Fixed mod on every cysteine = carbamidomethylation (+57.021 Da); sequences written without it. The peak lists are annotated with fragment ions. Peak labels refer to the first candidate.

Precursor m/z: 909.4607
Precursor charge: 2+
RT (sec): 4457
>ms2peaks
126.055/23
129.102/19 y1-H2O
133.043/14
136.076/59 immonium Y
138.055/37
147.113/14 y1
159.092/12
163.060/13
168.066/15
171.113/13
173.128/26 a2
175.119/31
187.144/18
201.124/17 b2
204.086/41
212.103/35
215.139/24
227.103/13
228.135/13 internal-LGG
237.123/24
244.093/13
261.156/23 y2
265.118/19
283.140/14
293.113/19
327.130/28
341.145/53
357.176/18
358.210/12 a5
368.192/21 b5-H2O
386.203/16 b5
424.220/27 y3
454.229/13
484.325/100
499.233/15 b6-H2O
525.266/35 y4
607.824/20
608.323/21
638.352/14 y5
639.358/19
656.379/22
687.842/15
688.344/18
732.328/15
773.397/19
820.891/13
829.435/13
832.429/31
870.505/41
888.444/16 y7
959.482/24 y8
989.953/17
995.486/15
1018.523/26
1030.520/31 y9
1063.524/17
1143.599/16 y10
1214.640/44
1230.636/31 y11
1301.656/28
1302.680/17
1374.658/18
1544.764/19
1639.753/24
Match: SLGGAMASLAASYITYNK
Match probability: 0.99
Close rivals: none found
PTMs: none
Elemental formula: C80H128N20O26S
Intensity explained: 29%
Precursor neutral mass: 1816.907 Da

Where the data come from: The digesting enzyme was trypsin. Method used for fragmentation: HCD.